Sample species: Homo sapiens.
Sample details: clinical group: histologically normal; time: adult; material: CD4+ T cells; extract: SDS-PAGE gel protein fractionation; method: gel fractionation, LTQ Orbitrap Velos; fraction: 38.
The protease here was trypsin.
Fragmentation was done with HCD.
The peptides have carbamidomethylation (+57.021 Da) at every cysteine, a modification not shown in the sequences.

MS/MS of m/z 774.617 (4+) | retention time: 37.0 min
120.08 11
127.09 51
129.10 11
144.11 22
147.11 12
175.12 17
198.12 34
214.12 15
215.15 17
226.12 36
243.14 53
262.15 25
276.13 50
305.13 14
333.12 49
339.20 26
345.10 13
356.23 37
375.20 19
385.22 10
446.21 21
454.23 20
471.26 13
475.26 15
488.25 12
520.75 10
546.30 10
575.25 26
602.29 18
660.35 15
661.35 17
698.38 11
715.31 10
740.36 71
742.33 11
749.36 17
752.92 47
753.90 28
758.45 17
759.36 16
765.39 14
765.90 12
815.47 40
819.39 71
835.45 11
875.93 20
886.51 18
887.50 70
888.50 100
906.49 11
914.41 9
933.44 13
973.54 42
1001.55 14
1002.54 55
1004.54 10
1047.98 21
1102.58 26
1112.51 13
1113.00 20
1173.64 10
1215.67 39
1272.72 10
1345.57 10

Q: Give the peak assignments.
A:
| m/z | ion |
|---|---|
| 175.12 | y1 |
| 262.15 | y2 |
| 488.25 | y4 |
| 602.29 | y5 |
| 749.36 | y6 |
| 520.75 | y9^2 |
| 740.36 | y13^2 |
| 819.39 | y15^2 |
| 875.93 | y16^2 |
| 933.44 | y17^2 |
| 1047.98 | y19^2 |
| 1112.51 | y20^2 |
| 243.14 | b2 |
| 356.23 | b3 |
| 471.26 | b4 |
| 759.36 | b7 |
| 226.12 | b2-NH3 |
| 339.20 | b3-NH3 |
| 454.23 | b4-NH3 |
| 742.33 | b7-NH3 |
| 144.11 | a1 |
| 215.15 | a2 |
| 345.10 | internal NDD |
| 120.08 | imm(F) |
| 1113.00 | y20^2+i |

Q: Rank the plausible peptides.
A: [+43.0058]-KALDSNSLENDDLSAPGREPGHFNPESR (very strong, 99%)